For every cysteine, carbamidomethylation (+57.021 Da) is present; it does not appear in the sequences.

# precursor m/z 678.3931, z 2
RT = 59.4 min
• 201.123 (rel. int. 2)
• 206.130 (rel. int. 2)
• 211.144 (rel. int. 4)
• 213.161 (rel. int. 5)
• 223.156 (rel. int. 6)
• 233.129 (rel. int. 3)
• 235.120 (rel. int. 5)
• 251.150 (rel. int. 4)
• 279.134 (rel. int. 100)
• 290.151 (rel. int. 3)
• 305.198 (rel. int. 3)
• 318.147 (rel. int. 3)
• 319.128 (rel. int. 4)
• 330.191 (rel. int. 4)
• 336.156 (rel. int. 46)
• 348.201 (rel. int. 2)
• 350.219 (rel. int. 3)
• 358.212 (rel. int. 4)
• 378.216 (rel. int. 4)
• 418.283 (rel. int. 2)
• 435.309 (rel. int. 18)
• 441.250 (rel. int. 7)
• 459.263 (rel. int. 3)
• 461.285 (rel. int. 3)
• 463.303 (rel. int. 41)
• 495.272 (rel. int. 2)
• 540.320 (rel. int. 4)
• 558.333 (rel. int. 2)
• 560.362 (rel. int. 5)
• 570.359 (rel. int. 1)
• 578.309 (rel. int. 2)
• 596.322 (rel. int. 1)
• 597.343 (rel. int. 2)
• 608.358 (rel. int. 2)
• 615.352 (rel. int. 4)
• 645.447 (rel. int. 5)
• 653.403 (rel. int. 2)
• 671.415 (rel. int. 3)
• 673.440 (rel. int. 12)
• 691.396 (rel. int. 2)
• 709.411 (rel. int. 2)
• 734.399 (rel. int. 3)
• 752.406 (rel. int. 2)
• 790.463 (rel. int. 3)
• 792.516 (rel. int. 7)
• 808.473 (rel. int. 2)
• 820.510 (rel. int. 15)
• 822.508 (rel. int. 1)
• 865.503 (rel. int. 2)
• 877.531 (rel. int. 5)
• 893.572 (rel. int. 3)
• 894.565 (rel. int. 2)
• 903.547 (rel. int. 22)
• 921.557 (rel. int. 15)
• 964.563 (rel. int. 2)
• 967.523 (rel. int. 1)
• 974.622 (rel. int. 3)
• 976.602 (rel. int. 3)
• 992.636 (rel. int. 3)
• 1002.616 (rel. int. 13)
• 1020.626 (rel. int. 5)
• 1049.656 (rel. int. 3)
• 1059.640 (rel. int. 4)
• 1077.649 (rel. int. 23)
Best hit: LVIHPLFTVGPY - 99%
Chemical formula: C68H102N14O15
Calculated monoisotopic mass: 1354.7649 Da
Error: +5.0 ppm
Matched intensity: 82%
Backbone bonds with an ion: 8 of 11
Source protein: Scolexin B (LOC113518766, A0A6J1WUY6)
Residues: 118-129
Organism: Galleria mellonella
Neutral mass: 1354.772 Da
Cleavage: one end was not made by the enzyme
Stretches of unproven order: L1-V2, I3-H4, P11-Y12
Fragment ions:
• 201.123 (rel. int. 2) [TV internal]
• 206.130 (rel. int. 2) [?]
• 211.144 (rel. int. 4) [PL internal]
• 213.161 (rel. int. 5) [b2]
• 223.156 (rel. int. 6) [IH-CO internal]
• 233.129 (rel. int. 3) [?]
• 235.120 (rel. int. 5) [HP internal]
• 251.150 (rel. int. 4) [IH internal]
• 279.134 (rel. int. 100) [y2]
• 290.151 (rel. int. 3) [?]
• 305.198 (rel. int. 3) [?]
• 318.147 (rel. int. 3) [y3-H2O]
• 319.128 (rel. int. 4) [?]
• 330.191 (rel. int. 4) [?]
• 336.156 (rel. int. 46) [y3]
• 348.201 (rel. int. 2) [IHP internal]
• 350.219 (rel. int. 3) [VIH internal]
• 358.212 (rel. int. 4) [PLF internal]
• 378.216 (rel. int. 4) [?]
• 418.283 (rel. int. 2) [?]
• 435.309 (rel. int. 18) [a4]
• 441.250 (rel. int. 7) [?]
• 459.263 (rel. int. 3) [PLFT internal]
• 461.285 (rel. int. 3) [b8++]
• 463.303 (rel. int. 41) [b4]
• 495.272 (rel. int. 2) [HPLF internal]
• 540.320 (rel. int. 4) [?]
• 558.333 (rel. int. 2) [PLFTV internal]
• 560.362 (rel. int. 5) [b5]
• 570.359 (rel. int. 1) [?]
• 578.309 (rel. int. 2) [?]
• 596.322 (rel. int. 1) [?]
• 597.343 (rel. int. 2) [?]
• 608.358 (rel. int. 2) [?]
• 615.352 (rel. int. 4) [PLFTVG internal]
• 645.447 (rel. int. 5) [a6]
• 653.403 (rel. int. 2) [?]
• 671.415 (rel. int. 3) [?]
• 673.440 (rel. int. 12) [b6]
• 691.396 (rel. int. 2) [?]
• 709.411 (rel. int. 2) [?]
• 734.399 (rel. int. 3) [?]
• 752.406 (rel. int. 2) [?]
• 790.463 (rel. int. 3) [?]
• 792.516 (rel. int. 7) [a7]
• 808.473 (rel. int. 2) [?]
• 820.510 (rel. int. 15) [b7]
• 822.508 (rel. int. 1) [?]
• 865.503 (rel. int. 2) [?]
• 877.531 (rel. int. 5) [?]
• 893.572 (rel. int. 3) [?]
• 894.565 (rel. int. 2) [?]
• 903.547 (rel. int. 22) [b8-H2O]
• 921.557 (rel. int. 15) [b8]
• 964.563 (rel. int. 2) [?]
• 967.523 (rel. int. 1) [?]
• 974.622 (rel. int. 3) [?]
• 976.602 (rel. int. 3) [?]
• 992.636 (rel. int. 3) [a9]
• 1002.616 (rel. int. 13) [b9-H2O]
• 1020.626 (rel. int. 5) [b9]
• 1049.656 (rel. int. 3) [a10]
• 1059.640 (rel. int. 4) [b10-H2O]
• 1077.649 (rel. int. 23) [b10]

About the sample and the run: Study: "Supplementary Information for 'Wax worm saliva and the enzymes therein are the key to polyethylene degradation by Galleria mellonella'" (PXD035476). Species sampled: Galleria mellonella. The study asks whether wax worm (Galleria mellonella larva) saliva and its enzymes oxidize and depolymerize polyethylene. Saliva proteins were profiled by shotgun proteomics, and fractions from size exclusion and ion exchange chromatography were analysed to narrow down candidate oxidases. Experimental condition: material: saliva; time: larva; medium: beeswax. Proteolytic enzyme: trypsin. Recorded on Q Exactive HF.